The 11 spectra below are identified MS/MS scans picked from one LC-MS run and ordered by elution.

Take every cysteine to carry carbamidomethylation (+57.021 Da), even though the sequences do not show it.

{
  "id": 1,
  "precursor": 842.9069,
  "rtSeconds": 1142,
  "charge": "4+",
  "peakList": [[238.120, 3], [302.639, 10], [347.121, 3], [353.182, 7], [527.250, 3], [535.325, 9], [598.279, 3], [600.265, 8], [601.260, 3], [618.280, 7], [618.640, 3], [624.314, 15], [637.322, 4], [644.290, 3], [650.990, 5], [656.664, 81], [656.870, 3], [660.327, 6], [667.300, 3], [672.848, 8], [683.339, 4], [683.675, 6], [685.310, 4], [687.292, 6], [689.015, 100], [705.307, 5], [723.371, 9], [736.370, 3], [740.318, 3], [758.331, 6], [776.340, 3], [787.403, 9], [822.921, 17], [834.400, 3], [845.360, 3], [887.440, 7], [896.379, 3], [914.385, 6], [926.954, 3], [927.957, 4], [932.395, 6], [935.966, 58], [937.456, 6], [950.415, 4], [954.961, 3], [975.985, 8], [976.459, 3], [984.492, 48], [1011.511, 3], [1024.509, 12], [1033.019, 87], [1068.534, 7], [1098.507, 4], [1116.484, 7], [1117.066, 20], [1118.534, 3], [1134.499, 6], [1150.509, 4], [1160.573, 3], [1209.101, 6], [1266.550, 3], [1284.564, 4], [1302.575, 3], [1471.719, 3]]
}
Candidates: {"ATGSSDVSASSPSPAPPPEAQTASAPTTRPHHNR via the M+2 peak": "99%"}
Molecular formula: C139H220N46O52
Monoisotopic mass: 3365.5985 Da
Intensity explained: 84%
Species: Echinococcus multilocularis
Precursor neutral mass: 3367.598 Da (M+2 peak)
Residues whose order the peaks leave open: A1-V7, S24-R29, P30-R34
Assignments: 347.121 = internal GSSD, 353.182 = internal PSPA, 598.279 = internal PEAQTA, 600.265 = b7-H2O, 618.280 = b7, 624.314 = y17^3, 637.322 = y11^2, 656.664 = y18^3, 660.327 = y5, 672.848 = y12^2, 687.292 = b8-H2O, 689.015 = y19^3, 705.307 = b8, 723.371 = y13^2, 758.331 = b9-H2O, 776.340 = b9, 787.403 = y14^2, 822.921 = y15^2, 845.360 = b10-H2O, 887.440 = y16^2, 926.954 = y17-H2O^2, 932.395 = b11-H2O, 935.966 = y17^2, 950.415 = b11, 975.985 = y18-NH3^2, 984.492 = y18^2, 1024.509 = y19-NH3^2, 1033.019 = y19^2, 1068.534 = y20^2, 1116.484 = b13-H2O, 1117.066 = y21^2, 1134.499 = b13, 1160.573 = y22^2, 1209.101 = y23^2, 1284.564 = b15-H2O, 1302.575 = b15

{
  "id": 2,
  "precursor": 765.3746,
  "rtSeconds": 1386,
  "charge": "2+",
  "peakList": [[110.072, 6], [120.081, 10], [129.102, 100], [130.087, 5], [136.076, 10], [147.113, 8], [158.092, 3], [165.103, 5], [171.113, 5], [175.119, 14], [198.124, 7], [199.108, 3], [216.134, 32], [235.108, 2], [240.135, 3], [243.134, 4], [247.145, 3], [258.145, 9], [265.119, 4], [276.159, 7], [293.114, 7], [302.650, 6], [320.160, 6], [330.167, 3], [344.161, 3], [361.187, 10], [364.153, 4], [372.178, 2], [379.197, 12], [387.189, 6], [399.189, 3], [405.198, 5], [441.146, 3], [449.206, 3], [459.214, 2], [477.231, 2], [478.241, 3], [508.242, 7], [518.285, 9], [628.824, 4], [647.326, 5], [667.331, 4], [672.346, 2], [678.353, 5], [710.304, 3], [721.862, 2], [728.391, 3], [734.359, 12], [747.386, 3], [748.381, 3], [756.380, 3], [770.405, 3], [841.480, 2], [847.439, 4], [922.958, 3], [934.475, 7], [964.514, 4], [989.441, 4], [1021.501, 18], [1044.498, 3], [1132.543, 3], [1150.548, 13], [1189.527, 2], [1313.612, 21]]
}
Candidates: {"SKYESSISELEEK via the M+1 peak": "99%"}
Molecular formula: C65H105N15O27
Monoisotopic mass: 1527.7304 Da
Intensity explained: 71%
Species: Echinococcus multilocularis
Precursor neutral mass: 1528.735 Da (M+1 peak)
Residues whose order the peaks leave open: S1-K2
Assignments: 129.102 = y1-H2O, 130.087 = y1-NH3, 136.076 = imm(Y), 147.113 = y1, 198.124 = b2-H2O, 199.108 = b2-NH3, 216.134 = b2, 243.134 = internal EL, 258.145 = y2-H2O, 265.119 = internal YE-CO, 276.159 = y2, 293.114 = internal YE, 330.167 = internal ISE, 361.187 = b3-H2O, 372.178 = internal ELE, 379.197 = b3, 387.189 = y3-H2O, 405.198 = y3, 508.242 = b4, 518.285 = y4, 647.326 = y5, 734.359 = y6, 847.439 = y7, 934.475 = y8, 1021.501 = y9, 1132.543 = y10-H2O, 1150.548 = y10, 1313.612 = y11

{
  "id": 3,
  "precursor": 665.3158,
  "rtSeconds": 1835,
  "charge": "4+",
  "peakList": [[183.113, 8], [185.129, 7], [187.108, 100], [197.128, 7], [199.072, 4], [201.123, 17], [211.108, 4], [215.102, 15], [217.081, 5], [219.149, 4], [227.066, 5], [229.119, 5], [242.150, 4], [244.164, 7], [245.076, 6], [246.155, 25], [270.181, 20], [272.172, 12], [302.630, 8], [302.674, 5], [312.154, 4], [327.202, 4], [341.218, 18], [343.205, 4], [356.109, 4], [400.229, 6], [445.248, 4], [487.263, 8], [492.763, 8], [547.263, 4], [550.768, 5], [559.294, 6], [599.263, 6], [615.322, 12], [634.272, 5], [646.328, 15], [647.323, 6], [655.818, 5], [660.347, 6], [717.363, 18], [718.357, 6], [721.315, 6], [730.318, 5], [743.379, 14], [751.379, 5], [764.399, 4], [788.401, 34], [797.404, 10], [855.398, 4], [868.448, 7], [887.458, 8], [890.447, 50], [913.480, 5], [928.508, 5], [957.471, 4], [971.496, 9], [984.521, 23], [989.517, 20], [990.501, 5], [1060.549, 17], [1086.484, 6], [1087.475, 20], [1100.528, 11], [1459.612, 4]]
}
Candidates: {"DVEDEEDWIREKEPVAASNNVGR via the M+1 peak": "90%"}
Molecular formula: C111H173N33O43
Monoisotopic mass: 2656.2365 Da
Intensity explained: 33%
Species: Echinococcus multilocularis
Precursor neutral mass: 2657.234 Da (M+1 peak)
Residues whose order the peaks leave open: D1-V2, E3-D7, W8-E13, P14-V15, N20-R23
Assignments: 187.108 = a2, 215.102 = b2, 242.150 = internal VAA, 445.248 = y4, 492.763 = y10^2, 559.294 = y5, 646.328 = y6, 717.363 = y7, 788.401 = y8, 913.480 = y16^2, 984.521 = y10

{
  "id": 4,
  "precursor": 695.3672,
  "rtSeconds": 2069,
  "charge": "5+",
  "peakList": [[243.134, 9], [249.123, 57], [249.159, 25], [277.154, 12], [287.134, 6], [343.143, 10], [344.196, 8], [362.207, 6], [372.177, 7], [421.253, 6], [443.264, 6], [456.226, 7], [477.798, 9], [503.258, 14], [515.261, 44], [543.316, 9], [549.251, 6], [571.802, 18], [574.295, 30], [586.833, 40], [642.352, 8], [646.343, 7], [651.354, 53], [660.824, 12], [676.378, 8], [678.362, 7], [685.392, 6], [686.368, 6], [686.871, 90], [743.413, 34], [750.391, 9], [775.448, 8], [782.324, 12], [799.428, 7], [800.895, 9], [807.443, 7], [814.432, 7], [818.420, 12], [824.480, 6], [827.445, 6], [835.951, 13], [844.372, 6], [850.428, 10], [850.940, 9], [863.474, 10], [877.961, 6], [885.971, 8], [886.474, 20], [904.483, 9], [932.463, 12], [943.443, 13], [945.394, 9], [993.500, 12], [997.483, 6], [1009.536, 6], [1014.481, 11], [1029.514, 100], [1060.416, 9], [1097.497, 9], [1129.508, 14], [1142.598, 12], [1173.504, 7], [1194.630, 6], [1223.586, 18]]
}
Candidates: {"YIVGHCNVADKPVFVTGQLAESMISKPRPTR via the M+2 peak": "99%"}
Molecular formula: C153H248N44O44S2
Monoisotopic mass: 3469.7962 Da
Intensity explained: 46%
Species: Echinococcus multilocularis
Precursor neutral mass: 3471.800 Da (M+2 peak)
Residues whose order the peaks leave open: Y1-I2, V3-N7, K11-V13, S25-R31
Assignments: 249.159 = a2, 277.154 = b2, 287.134 = internal TGQ, 344.196 = internal PVF, 421.253 = y7^2, 443.264 = internal PVFV, 477.798 = y8^2, 543.316 = y9^2, 586.833 = y10^2, 642.352 = y11-H2O^2, 651.354 = y11^2, 678.362 = y12-NH3^2, 686.871 = y12^2, 743.413 = y13^2, 800.895 = b14^2, 807.443 = y14^2, 824.480 = y7-NH3, 827.445 = y15-NH3^2, 835.951 = y15^2, 844.372 = b7, 850.428 = b15^2, 877.961 = y16-NH3^2, 886.474 = y16^2, 943.443 = b8, 993.500 = b18^2, 1009.536 = y18^2, 1014.481 = b9, 1129.508 = b10

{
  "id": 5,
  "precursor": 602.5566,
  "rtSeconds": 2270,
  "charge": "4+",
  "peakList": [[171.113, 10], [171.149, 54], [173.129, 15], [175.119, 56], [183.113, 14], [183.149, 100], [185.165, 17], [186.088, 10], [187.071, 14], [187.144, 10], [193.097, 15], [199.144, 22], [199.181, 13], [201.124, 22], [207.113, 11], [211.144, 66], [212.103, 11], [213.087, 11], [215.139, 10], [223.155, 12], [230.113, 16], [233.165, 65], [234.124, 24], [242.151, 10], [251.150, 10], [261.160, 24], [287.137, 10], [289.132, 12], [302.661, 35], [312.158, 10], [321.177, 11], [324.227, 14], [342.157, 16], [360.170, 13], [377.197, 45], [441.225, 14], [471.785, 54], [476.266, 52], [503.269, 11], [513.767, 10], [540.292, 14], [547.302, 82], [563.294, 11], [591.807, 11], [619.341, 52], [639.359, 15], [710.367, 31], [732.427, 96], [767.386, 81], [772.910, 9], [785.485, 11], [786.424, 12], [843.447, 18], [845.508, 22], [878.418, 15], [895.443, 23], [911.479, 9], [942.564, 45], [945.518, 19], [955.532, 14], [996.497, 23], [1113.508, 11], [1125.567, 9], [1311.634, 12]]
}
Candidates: {"VVGFHVFGPNAGEVTQGYAVAMR via the M+1 peak": "99%"}
Molecular formula: C109H164N30O30S
Monoisotopic mass: 2405.1950 Da
Intensity explained: 41%
Species: Echinococcus multilocularis
Precursor neutral mass: 2406.197 Da (M+1 peak)
Residues whose order the peaks leave open: G3-H5, P9-A11, A21-M22
Assignments: 171.149 = a2, 175.119 = y1, 199.144 = b2, 242.151 = internal AVA, 287.137 = internal TQG, 289.132 = y2-NH3, 342.157 = internal GFH, 360.170 = y3-NH3, 377.197 = y3, 441.225 = internal VGFH, 476.266 = y4, 540.292 = b5, 547.302 = y5, 563.294 = b11^2, 591.807 = b12^2, 639.359 = b6, 710.367 = y6, 767.386 = y7, 786.424 = b7, 843.447 = b8, 878.418 = y8-NH3, 895.443 = y8, 996.497 = y9, 1125.567 = b11, 1311.634 = b13

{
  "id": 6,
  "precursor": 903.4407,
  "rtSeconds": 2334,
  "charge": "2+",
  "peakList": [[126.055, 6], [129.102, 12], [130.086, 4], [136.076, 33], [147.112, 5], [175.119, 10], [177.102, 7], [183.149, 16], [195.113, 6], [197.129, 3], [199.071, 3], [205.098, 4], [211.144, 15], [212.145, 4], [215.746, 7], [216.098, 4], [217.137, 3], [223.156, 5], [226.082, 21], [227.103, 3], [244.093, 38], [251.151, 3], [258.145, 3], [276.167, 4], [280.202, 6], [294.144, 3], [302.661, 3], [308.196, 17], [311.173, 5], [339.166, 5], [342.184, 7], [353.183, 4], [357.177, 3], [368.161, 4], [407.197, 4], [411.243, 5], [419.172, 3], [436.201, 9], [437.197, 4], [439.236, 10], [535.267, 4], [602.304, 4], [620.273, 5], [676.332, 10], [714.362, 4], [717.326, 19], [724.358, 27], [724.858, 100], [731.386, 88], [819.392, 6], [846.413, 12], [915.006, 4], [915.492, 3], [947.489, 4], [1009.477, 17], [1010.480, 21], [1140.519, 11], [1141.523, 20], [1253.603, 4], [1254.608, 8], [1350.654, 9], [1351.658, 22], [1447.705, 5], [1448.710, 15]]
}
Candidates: {"ENLPPLMYDPVVCTR via the M+2 peak": "99%"}
Molecular formula: C79H126N20O24S2
Monoisotopic mass: 1802.8695 Da
Intensity explained: 82%
Species: Echinococcus multilocularis
Precursor neutral mass: 1804.867 Da (M+2 peak)
Residues whose order the peaks leave open: E1-N2, P10-V11
Assignments: 136.076 = imm(Y), 175.119 = y1, 183.149 = internal LP-CO, 195.113 = internal PP, 197.129 = internal PV, 211.144 = internal LP, 216.098 = a2, 226.082 = b2-H2O, 244.093 = b2, 276.167 = y2, 308.196 = internal LPP, 339.166 = b3-H2O, 342.184 = internal PLM, 357.177 = b3, 419.172 = y3-NH3, 436.201 = y3, 439.236 = internal PPLM, 535.267 = y4, 602.304 = internal PPLMY, 620.273 = internal PLMYD, 714.362 = y6-NH3, 717.326 = internal PPLMYD, 724.358 = y12^2, 724.858 = y12^2 13C, 731.386 = y6, 846.413 = y7, 1009.477 = y8, 1010.480 = y8 13C, 1140.519 = y9, 1141.523 = y9 13C, 1253.603 = y10, 1254.608 = y10 13C, 1350.654 = y11, 1351.658 = b12-NH3, 1447.705 = y12, 1448.710 = y12 13C

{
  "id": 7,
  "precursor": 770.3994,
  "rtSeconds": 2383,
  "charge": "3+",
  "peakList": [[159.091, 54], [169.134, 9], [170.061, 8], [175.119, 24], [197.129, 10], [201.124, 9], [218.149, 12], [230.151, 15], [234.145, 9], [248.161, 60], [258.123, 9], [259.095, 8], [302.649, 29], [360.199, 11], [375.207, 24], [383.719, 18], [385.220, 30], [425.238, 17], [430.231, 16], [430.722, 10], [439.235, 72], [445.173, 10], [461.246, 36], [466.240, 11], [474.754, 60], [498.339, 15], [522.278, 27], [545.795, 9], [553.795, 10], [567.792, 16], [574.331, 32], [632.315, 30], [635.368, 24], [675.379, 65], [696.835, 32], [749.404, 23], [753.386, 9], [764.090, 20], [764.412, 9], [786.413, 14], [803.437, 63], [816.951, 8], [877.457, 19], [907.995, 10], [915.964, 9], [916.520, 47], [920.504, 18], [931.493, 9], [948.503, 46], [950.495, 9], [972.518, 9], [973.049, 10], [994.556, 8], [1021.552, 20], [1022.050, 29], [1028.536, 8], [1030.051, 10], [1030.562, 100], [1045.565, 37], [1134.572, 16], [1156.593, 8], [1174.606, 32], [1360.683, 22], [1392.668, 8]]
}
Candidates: {"RIDHLNQAWEELQTLTANR via the M+1 peak": "99%"}
Molecular formula: C99H158N32O32
Monoisotopic mass: 2307.1720 Da
Intensity explained: 67%
Species: Echinococcus multilocularis
Precursor neutral mass: 2308.176 Da (M+1 peak)
Residues whose order the peaks leave open: R1-D3, A17-N18
Assignments: 159.091 = imm(W), 175.119 = y1, 258.123 = internal AW, 259.095 = internal EE, 360.199 = y3, 375.207 = b6^2, 385.220 = b3, 430.231 = b7-H2O^2, 430.722 = b7-NH3^2, 439.235 = b7^2, 445.173 = internal WEE, 461.246 = y4, 466.240 = b8-NH3^2, 474.754 = b8^2, 522.278 = b4, 567.792 = b9^2, 574.331 = y5, 632.315 = b10^2, 635.368 = b5, 675.379 = y6, 696.835 = b11^2, 749.404 = b6, 786.413 = y7-NH3, 803.437 = y7, 877.457 = b7, 915.964 = b15-NH3^2, 916.520 = y8, 920.504 = a8, 948.503 = b8, 1028.536 = y9-NH3, 1045.565 = y9, 1134.572 = b9, 1156.593 = y10-H2O, 1174.606 = y10, 1360.683 = y11, 1392.668 = b11

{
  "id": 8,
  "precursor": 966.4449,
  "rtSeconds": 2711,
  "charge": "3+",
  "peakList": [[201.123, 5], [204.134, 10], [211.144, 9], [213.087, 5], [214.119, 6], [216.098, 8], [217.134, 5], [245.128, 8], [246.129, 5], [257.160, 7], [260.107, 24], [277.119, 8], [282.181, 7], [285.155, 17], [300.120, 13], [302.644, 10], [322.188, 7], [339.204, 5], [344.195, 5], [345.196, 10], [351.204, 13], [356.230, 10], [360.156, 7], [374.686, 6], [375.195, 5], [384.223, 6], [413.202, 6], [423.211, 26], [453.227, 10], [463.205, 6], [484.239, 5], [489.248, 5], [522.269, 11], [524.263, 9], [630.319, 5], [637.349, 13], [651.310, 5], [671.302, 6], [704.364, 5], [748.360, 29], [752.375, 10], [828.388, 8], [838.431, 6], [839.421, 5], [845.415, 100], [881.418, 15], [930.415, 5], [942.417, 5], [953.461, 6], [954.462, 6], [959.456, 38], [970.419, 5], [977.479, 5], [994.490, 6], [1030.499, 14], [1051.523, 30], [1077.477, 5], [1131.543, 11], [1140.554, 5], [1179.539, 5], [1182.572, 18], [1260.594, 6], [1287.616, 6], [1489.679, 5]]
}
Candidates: {"SDPIAGDLHLCYFFETANPPEFAER via the M+1 peak": "99%"}
Molecular formula: C131H186N32O41S
Monoisotopic mass: 2895.3174 Da
Intensity explained: 51%
Species: Echinococcus multilocularis
Precursor neutral mass: 2896.313 Da (M+1 peak)
Residues whose order the peaks leave open: S1-P3, G6-C11, Y12-F13, A23-R25
Assignments: 211.144 = internal PI, 213.087 = internal DP, 277.119 = internal FE, 282.181 = internal PIA, 300.120 = b3, 339.204 = internal PIAG, 374.686 = y6^2, 375.195 = y3, 413.202 = b4, 423.211 = y7^2, 484.239 = b5, 522.269 = y4, 524.263 = internal LHLC, 651.310 = y5, 671.302 = internal PPEFAE, 748.360 = y6, 828.388 = y7-NH3, 845.415 = y7, 930.415 = y15-H2O^2, 942.417 = y8-NH3, 959.456 = y8, 1030.499 = y9, 1131.543 = y10, 1179.539 = b11, 1260.594 = y11, 1489.679 = b13

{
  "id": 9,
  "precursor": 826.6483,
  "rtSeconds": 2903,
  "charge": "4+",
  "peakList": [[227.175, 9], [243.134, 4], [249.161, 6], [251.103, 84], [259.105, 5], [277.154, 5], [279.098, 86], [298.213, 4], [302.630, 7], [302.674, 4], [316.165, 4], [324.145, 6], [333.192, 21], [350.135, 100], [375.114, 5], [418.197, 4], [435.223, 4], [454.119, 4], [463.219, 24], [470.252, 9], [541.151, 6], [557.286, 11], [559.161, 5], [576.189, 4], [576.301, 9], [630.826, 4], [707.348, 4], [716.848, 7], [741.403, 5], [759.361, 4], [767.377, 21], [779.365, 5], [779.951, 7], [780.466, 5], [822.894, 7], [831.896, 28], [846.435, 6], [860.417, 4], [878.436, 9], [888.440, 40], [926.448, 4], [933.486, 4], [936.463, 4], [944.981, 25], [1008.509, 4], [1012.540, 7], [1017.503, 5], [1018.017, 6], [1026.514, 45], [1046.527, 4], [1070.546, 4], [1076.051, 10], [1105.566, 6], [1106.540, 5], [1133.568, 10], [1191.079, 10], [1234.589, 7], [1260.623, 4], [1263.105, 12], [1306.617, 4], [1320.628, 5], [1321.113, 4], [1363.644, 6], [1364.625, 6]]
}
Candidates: {"DYALLSNGSDDVYLLETGDRFSEALSHWK via the M+2 peak": "95%"}
Molecular formula: C147H217N37O50
Monoisotopic mass: 3300.5575 Da
Intensity explained: 83%
Species: Echinococcus multilocularis
Precursor neutral mass: 3302.564 Da (M+2 peak)
Residues whose order the peaks leave open: D1-Y2, S6-N7, G18-D19, R20-E23, A24-L25, W28-K29
Assignments: 227.175 = internal LL, 243.134 = internal LE, 249.161 = internal YL-CO, 251.103 = a2, 259.105 = internal SNG, 277.154 = internal YL, 279.098 = b2, 298.213 = internal ALL, 316.165 = y2-NH3, 324.145 = internal HW, 333.192 = y2, 350.135 = b3, 375.114 = internal GSDD, 435.223 = a4, 463.219 = b4, 470.252 = y3, 557.286 = y4, 576.301 = b5, 630.826 = y10^2, 716.848 = y12^2, 741.403 = y6, 759.361 = b7-H2O, 767.377 = y13^2, 822.894 = y14-H2O^2, 831.896 = y14^2, 888.440 = y15^2, 936.463 = y16-NH3^2, 944.981 = y16^2, 1008.509 = y27^3, 1017.503 = y17-H2O^2, 1026.514 = y17^2, 1076.051 = y18^2, 1133.568 = y19^2, 1191.079 = y20^2, 1234.589 = y21^2, 1263.105 = y22^2, 1363.644 = y24^2, 1364.625 = b25-NH3^2

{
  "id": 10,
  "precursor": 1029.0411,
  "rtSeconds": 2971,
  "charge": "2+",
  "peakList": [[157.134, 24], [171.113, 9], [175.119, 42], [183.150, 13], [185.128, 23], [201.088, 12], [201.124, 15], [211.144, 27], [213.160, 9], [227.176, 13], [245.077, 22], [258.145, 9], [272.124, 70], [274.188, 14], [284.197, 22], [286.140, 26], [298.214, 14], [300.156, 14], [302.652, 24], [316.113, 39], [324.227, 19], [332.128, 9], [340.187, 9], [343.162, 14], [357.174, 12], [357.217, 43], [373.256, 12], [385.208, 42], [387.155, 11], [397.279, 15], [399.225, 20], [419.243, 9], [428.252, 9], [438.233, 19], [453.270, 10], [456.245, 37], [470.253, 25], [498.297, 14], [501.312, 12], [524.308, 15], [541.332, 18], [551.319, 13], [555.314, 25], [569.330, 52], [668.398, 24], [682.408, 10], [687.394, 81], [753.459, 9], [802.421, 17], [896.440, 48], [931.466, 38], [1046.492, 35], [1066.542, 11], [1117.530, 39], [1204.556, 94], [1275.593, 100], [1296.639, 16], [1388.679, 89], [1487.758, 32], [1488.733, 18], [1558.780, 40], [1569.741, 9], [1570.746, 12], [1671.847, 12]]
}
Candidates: {"VGDIIAVLASADEDWQVVR via the M+1 peak": "99%"}
Molecular formula: C91H146N24O30
Monoisotopic mass: 2055.0637 Da
Intensity explained: 68%
Species: Echinococcus multilocularis
Precursor neutral mass: 2056.068 Da (M+1 peak)
Residues whose order the peaks leave open: V1-D3
Assignments: 157.134 = internal IA-CO, 171.113 = internal AV, 175.119 = y1, 185.128 = internal IA, 213.160 = internal VL, 227.176 = internal II, 245.077 = internal DE, 272.124 = b3, 274.188 = y2, 284.197 = internal IAV, 286.140 = internal GDI, 298.214 = internal IIA, 316.113 = internal ADE, 373.256 = y3, 385.208 = b4, 397.279 = internal IIAV, 399.225 = internal GDII, 498.297 = b5, 501.312 = y4, 541.332 = a6, 551.319 = b6-H2O, 569.330 = b6, 668.398 = b7, 687.394 = y5, 802.421 = y6, 931.466 = y7, 1046.492 = y8, 1117.530 = y9, 1204.556 = y10, 1275.593 = y11, 1388.679 = y12, 1487.758 = y13, 1558.780 = y14

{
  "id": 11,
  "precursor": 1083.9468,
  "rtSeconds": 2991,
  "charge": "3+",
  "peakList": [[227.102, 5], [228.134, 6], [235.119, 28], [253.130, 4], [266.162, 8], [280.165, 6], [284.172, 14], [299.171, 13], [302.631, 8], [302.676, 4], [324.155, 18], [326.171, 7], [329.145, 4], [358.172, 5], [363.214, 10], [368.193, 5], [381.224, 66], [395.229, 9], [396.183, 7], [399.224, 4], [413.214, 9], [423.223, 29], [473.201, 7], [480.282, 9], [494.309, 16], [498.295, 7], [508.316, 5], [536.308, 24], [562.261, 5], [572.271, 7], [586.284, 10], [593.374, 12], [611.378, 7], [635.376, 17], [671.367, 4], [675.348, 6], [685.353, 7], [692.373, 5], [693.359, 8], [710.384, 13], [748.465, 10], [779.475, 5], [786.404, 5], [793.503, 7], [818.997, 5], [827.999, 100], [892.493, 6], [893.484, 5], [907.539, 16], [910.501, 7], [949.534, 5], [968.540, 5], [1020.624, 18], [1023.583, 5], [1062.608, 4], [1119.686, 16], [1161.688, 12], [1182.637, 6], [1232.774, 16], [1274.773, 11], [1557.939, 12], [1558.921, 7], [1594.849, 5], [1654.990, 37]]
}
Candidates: {"GQLNPSITVIGSNVDVPPEVIVLNSIVLPHK via the M+1 peak": "98%"}
Molecular formula: C147H246N38O44
Monoisotopic mass: 3247.8180 Da
Intensity explained: 76%
Species: Echinococcus multilocularis
Precursor neutral mass: 3248.819 Da (M+1 peak)
Residues whose order the peaks leave open: G1-L3, P5-I7, T8-V9, G11-V16, P18-V20, N24-I26, H30-K31
Assignments: 227.102 = internal PE, 228.134 = internal LN, 235.119 = internal PH, 266.162 = y2-H2O, 284.172 = y2, 299.171 = b3, 324.155 = internal PPE, 326.171 = internal PEV, 329.145 = internal NVD, 358.172 = internal GSNV, 363.214 = y3-H2O, 381.224 = y3, 399.224 = internal PSIT, 413.214 = b4, 423.223 = internal VPPE, 494.309 = y4, 498.295 = internal PSITV, 536.308 = internal PPEVI, 593.374 = y5, 611.378 = internal PSITVI, 635.376 = internal PPEVIV, 692.373 = b7-H2O, 693.359 = b7-NH3, 710.384 = b7, 779.475 = y14^2, 818.997 = y15-H2O^2, 827.999 = y15^2, 892.493 = b9-H2O, 907.539 = y8, 910.501 = b9, 1020.624 = y9, 1023.583 = b10, 1119.686 = y10, 1232.774 = y11, 1557.939 = y14, 1594.849 = b16, 1654.990 = y15

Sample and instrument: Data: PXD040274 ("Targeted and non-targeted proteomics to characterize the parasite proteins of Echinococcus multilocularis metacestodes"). Sample species: Echinococcus multilocularis. Sample details: material: metacestode vesicle tissue; method: nanoLC C18, Q Exactive, data-dependent label-free. Protein digestion was performed with trypsin. The method of fragmentation was HCD.